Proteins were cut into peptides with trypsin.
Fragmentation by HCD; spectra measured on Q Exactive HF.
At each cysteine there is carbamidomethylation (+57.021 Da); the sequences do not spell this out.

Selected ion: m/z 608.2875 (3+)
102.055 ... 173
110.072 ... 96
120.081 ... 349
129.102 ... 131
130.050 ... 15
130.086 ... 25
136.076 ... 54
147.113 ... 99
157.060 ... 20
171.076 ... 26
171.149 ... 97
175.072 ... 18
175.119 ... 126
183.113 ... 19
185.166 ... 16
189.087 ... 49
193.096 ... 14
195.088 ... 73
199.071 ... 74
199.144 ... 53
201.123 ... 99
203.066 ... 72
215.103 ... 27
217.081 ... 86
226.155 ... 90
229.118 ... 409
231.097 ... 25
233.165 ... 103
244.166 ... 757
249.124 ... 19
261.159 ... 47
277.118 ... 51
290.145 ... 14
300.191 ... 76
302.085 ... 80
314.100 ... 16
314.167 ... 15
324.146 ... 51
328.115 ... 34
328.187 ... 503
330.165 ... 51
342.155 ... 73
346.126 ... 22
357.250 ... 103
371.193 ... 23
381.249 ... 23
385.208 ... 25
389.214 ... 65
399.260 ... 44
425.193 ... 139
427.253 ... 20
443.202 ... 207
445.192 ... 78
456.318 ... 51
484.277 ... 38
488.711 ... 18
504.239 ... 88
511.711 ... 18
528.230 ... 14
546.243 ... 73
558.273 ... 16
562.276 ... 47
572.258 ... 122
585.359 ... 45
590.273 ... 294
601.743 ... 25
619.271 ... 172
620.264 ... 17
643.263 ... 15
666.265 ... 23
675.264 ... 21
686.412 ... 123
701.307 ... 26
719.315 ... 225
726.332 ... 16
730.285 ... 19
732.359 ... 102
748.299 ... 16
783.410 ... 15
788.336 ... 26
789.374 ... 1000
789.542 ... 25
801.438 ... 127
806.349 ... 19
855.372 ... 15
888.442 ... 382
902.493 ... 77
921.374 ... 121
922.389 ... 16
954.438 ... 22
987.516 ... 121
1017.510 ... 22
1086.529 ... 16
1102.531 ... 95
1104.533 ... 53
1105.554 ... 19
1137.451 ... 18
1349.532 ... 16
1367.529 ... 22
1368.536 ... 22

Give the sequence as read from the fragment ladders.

Precursor: m/z 608.2875; charge: 3+; neutral mass: 1821.841 Da.

y series from the C-terminal end, starting value H2O + H+ (19.018):
y1 147.113: +128.095 = K
y2 244.166: +97.053 = P
y3 357.250: +113.084 = L/I
y4 456.318: +99.068 = V
y5 585.359: +129.041 = E
y6 686.412: +101.053 = T
y7 801.438: +115.026 = D
y8 902.493: +101.055 = T
y9 1017.510: +115.017 = D
y10 1104.533: +87.023 = S
Last y ion to MH+: 718.31 = residues not identified by this step

Start at 1.007 (a proton) and follow the b series from the N-terminus:
b2 195.088: +194.081 = tentatively G + H, order unknown
b3 342.155: +147.067 = F
b4 443.202: +101.047 = T
b5 590.273: +147.071 = F
b6 719.315: +129.042 = E
b7 806.349: +87.034 = S
b8 921.374: +115.025 = D
b10 1137.451: +216.077 = tentatively D + T, or E + S, order unknown
b12 1367.529: +230.078 = tentatively E + T, order unknown

Together the steps give [194.081 Da]FTFESDTDTEVLPK, with each open stretch written as its mass. Read L as L or I.

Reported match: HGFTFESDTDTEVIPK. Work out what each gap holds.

194.081: HG, 194.080 by calculation
Calculated mass 1821.842 Da; observed 1821.841 Da.

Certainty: 99%
Peaks accounted for: Imm-E (102.055), Imm-H (110.072), Imm-F (120.081), y1-H2O (129.102), y1-NH3 (130.086), y1 (147.113), b2 (195.088), y2-H2O (226.155), y2 (244.166), b3-H2O (324.146), internal DTE-H2O (328.115), internal TEV (330.165), b3 (342.155), internal DTE (346.126), y3 (357.250), b4-H2O (425.193), b4 (443.202), internal DTEV (445.192), y4 (456.318), b9 2+ (511.711), a5 (562.276), b5-H2O (572.258), y5 (585.359), b5 (590.273), b12-H2O 2+ (675.264), y6 (686.412), b6-H2O (701.307), b6 (719.315), b7-H2O (788.336), y7 (801.438), b7 (806.349), y8 (902.493), b8 (921.374), y9 (1017.510), y10-H2O (1086.529), y10 (1104.533), b10 (1137.451), b12-H2O (1349.532), b12 (1367.529), b12 M+1 (1368.536)
Probable second peptide in the scan: IDVVGIDDVDR (2+), giving y1 (175.119), b2 (229.118), y2 (290.145), b3 (328.187), y3 (389.214), b4 (427.253), b5 (484.277), y4 (504.239), y5 (619.271), y7 (789.374), y8 (888.442), y9 (987.516), y10 (1102.531)